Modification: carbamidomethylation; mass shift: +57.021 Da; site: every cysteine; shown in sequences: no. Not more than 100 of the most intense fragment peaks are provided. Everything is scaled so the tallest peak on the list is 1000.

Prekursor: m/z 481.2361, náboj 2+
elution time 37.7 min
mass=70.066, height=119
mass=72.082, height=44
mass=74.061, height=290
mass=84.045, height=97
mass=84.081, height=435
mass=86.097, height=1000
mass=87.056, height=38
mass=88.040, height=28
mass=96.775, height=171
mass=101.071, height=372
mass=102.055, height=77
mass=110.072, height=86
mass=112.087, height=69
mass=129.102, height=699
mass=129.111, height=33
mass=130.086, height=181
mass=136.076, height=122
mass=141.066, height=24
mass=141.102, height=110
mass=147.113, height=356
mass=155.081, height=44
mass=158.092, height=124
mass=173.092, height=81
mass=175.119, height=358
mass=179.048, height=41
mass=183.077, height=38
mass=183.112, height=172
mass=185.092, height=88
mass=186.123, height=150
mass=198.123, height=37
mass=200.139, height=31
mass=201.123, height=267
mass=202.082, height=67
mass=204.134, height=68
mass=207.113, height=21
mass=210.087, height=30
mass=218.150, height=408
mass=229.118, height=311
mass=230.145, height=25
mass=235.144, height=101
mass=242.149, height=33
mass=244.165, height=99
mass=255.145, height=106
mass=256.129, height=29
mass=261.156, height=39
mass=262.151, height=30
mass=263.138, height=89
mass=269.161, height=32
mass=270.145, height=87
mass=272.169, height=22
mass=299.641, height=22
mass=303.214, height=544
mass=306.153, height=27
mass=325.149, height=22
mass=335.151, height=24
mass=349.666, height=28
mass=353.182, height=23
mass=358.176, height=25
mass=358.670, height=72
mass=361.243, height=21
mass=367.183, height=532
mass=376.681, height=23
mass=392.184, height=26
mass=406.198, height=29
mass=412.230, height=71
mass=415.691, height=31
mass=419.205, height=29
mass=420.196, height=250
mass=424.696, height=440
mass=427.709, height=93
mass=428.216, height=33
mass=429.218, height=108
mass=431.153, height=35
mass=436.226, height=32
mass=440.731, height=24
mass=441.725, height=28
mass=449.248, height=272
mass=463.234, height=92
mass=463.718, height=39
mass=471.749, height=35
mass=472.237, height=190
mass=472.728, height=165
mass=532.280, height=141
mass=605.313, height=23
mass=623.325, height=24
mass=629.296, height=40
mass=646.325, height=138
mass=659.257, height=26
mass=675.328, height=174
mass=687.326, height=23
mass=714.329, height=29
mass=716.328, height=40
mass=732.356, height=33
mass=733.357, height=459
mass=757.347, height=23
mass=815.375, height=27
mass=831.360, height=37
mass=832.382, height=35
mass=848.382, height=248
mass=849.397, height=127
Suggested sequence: LDSNNDKR
Chance of being right: 0.90
Mods: none
Theoretical neutral mass: 960.4625 Da
Precursor mass error: -5.0 ppm
Bonds covered: 6 of 7
Measured neutral mass: 960.458 Da
Stretches of unproven order: N5-D6
Fragment annotation: [(84.081, "Imm-K-NH3"), (86.097, "Imm-L/I"), (87.056, "Imm-N"), (88.040, "Imm-D"), (112.087, "Imm-R-NH3"), (158.092, "y1-NH3"), (175.119, "y1"), (201.123, "a2"), (202.082, "SN internal"), (229.118, "b2"), (303.214, "y2"), (358.176, "y6-H2O^2+"), (358.670, "y6-NH3^2+"), (367.183, "y6^2+"), (415.691, "y7-H2O^2+"), (424.696, "y7^2+"), (431.153, "DSNN internal"), (472.237, "precursor-H2O^2+"), (472.728, "precursor-NH3^2+"), (532.280, "y4"), (629.296, "y5-NH3"), (646.325, "y5"), (659.257, "b6"), (716.328, "y6-NH3"), (733.357, "y6"), (831.360, "y7-NH3"), (848.382, "y7")]

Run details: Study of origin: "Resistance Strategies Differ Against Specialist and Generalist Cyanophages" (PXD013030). Sample conditions: organism: Synechococcus; treatment: cyanophage infection. Protease used: trypsin. Instrument: Q Exactive, HCD.